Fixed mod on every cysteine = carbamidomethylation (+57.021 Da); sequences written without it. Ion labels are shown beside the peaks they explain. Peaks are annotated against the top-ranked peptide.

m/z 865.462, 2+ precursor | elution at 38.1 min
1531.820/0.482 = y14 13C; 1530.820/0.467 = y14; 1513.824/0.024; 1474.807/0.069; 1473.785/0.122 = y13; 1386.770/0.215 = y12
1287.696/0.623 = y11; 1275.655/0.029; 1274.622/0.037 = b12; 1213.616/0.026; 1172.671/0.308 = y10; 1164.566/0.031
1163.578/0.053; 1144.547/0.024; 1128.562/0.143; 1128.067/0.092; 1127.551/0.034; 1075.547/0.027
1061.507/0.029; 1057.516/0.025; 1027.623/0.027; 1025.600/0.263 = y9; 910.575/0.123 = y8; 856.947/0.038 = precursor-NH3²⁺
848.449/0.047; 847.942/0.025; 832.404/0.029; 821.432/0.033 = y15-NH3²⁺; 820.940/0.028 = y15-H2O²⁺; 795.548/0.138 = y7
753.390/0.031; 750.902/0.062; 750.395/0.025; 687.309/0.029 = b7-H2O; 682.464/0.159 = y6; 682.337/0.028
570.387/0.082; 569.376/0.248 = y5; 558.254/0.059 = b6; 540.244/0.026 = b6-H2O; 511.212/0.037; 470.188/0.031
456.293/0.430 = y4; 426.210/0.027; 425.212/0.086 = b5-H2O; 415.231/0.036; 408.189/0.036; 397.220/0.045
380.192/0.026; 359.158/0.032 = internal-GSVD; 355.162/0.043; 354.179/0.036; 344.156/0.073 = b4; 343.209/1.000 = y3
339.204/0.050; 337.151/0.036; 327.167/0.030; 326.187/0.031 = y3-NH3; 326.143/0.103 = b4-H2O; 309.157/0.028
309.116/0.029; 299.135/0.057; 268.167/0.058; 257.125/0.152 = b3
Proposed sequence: AQGSVDFDDLLLLPAR 99%
Formula: C77H124N20O25 | Share of listed intensity explained: 77% | Backbone bonds with an ion: 12 of 15 | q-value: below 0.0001 | From protein: DNA 3'-5' helicase (MXAN_1992, Q1DAU6) | Protein positions: 182-197 | Neutral mass: 1728.909 Da

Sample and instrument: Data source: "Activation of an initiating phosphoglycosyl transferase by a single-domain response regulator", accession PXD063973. The sample was prepared from Myxococcus xanthus DK 1622. Experimental condition: strain: DK1622 background; material: cells. For digestion, trypsin was used. Instrument: Orbitrap Exploris 480, HCD.